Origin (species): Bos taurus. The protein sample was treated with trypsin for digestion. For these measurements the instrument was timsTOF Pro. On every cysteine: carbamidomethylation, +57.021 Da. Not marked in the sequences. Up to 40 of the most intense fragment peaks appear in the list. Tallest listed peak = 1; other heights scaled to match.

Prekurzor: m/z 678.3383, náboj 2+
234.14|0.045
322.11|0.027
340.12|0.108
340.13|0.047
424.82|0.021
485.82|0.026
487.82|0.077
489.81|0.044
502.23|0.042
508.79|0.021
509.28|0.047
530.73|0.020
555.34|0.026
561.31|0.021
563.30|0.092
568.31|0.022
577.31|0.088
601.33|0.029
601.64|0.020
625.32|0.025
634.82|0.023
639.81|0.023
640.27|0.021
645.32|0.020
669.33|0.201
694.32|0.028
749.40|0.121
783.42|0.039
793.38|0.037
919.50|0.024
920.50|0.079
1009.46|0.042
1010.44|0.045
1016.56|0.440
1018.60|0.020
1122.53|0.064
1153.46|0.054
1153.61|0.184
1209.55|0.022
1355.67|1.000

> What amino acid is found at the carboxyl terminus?
Residue: lysine (K).

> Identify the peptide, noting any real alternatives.
1. SDHPGISVTDLSK, high

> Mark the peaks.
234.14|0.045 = y2
322.11|0.027 = b3-H2O
340.12|0.108 = b3
340.13|0.047 = none
424.82|0.021 = none
485.82|0.026 = none
487.82|0.077 = none
489.81|0.044 = none
502.23|0.042 = none
508.79|0.021 = y10^2+
509.28|0.047 = none
530.73|0.020 = none
555.34|0.026 = none
561.31|0.021 = none
563.30|0.092 = y5
568.31|0.022 = y11-H2O^2+
577.31|0.088 = y11^2+
601.33|0.029 = none
601.64|0.020 = none
625.32|0.025 = none
634.82|0.023 = y12^2+
639.81|0.023 = none
640.27|0.021 = none
645.32|0.020 = none
669.33|0.201 = parent-H2O^2+
694.32|0.028 = b7
749.40|0.121 = y7
783.42|0.039 = none
793.38|0.037 = b8
919.50|0.024 = y9
920.50|0.079 = none
1009.46|0.042 = b10
1010.44|0.045 = none
1016.56|0.440 = y10
1018.60|0.020 = none
1122.53|0.064 = b11
1153.46|0.054 = none
1153.61|0.184 = y11
1209.55|0.022 = b12
1355.67|1.000 = parent

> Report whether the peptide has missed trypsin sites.
None.

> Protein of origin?
FACT complex subunit SSRP1 (SSRP1, A0A3Q1MNI4), residues 570 to 582.

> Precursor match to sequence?
Referenced to the computed m/z of 678.3437, the error is -8.0 ppm.